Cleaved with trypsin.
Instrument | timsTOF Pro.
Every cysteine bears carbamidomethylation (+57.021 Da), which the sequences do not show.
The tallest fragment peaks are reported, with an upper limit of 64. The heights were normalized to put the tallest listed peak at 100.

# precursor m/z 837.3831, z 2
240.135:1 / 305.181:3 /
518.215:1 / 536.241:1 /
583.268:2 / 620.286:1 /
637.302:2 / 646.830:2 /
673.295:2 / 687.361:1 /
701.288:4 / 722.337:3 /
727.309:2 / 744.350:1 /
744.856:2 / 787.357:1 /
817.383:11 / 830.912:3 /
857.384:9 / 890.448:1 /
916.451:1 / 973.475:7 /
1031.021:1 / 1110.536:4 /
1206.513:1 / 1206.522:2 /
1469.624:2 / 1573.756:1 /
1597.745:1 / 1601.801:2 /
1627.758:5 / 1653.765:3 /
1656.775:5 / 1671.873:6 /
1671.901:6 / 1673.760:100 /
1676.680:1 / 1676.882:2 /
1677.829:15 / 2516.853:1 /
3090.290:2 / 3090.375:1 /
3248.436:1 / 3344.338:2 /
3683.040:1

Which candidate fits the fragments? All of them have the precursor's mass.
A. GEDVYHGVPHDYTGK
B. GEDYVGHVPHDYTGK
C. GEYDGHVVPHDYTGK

Chosen: A (GEDVYHGVPHDYTGK).

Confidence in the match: 0.99
Matched peaks: {"y3": 305.181, "y5": 583.268, "y11(2+)": 637.302, "a6": 673.295, "b6": 701.288, "y13(2+)": 744.350, "y13(2+)+i": 744.856, "y7": 817.383, "b8": 857.384, "y8": 916.451, "y9": 973.475, "y10": 1110.536, "b11": 1206.513, "prec": 1673.760}